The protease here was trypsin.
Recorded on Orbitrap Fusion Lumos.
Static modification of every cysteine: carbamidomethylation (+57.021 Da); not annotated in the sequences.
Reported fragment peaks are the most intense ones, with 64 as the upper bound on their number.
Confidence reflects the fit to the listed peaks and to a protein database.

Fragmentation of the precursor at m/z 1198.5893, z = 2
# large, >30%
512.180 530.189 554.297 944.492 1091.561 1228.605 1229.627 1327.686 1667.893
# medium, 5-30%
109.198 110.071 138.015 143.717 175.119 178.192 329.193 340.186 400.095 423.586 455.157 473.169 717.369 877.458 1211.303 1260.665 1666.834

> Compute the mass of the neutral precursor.
From (m/z − 1.00728) × 2 we get 2395.164 Da.

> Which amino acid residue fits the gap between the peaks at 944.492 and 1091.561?
Between the peaks lies a gap of 147.069, matching phenylalanine (F), for which the residue mass is 147.068.

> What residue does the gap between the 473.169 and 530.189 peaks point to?
A residue mass of 57.021, that of glycine (G), matches the observed gap of 57.020.

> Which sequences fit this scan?
[Gln->pyro-Glu]-QMETGLSPEIVHFNLYPQPGR
Estimated confidence: 99%

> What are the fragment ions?
Imm-H	110.071
y1	175.119
y3	329.193
internal PEI	340.186
b4-18	455.157
b4	473.169
b5-18	512.180
b5	530.189
y5	554.297
y6	717.369
y15^2+	877.458
y8	944.492
y9	1091.561
y10	1228.605
y11	1327.686

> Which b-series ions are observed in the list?
b4 and b5.

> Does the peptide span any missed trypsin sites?
The peptide contains none.

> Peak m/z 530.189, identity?
m/z 530.189, ion b5, the first 5 residues (QMETG), charge 1+.

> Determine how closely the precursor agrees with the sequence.
+0.4 ppm, based on a calculated m/z of 1198.5888.